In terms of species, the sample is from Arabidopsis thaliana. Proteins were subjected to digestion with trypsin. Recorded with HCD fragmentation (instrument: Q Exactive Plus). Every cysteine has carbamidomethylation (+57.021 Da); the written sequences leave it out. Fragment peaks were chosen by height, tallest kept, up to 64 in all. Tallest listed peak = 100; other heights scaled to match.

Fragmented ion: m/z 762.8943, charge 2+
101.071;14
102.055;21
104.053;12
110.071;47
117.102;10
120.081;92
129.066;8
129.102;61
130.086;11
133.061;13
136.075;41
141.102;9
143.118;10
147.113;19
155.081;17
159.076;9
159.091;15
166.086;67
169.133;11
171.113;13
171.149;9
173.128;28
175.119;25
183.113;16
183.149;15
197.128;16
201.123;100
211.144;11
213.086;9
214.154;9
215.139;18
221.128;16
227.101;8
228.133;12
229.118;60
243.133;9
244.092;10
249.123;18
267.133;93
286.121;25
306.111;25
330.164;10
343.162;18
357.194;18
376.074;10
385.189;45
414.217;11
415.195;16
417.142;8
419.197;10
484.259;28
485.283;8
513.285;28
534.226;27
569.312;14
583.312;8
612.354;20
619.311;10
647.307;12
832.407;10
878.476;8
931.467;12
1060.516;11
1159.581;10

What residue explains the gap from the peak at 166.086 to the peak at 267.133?
Gap 101.047: threonine (T), residue mass 101.048.

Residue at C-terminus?
F, phenylalanine.

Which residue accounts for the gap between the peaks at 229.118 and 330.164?
Here the gap is 101.046, a match for threonine (T) with its residue mass of 101.048.

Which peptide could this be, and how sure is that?
VETGM(ox)IKPGMVVTF (very strong)

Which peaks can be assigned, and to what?
Imm-E: 102.06
Imm-M: 104.05
Imm-F: 120.08
y1: 166.09
a2: 201.12
b2: 229.12
y2-H2O: 249.12
y2: 267.13
internal PGM: 286.12
internal TGM(ox): 306.11
b3: 330.16
internal PGMV: 385.19
internal KPGM: 414.22
internal TGM(ox)I: 419.20
internal PGMVV: 484.26
b5: 534.23
a6: 619.31
b6: 647.31
y8: 878.48
b10: 1060.52
b11: 1159.58

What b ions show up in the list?
b2, b3, b5, b6, b10 and b11.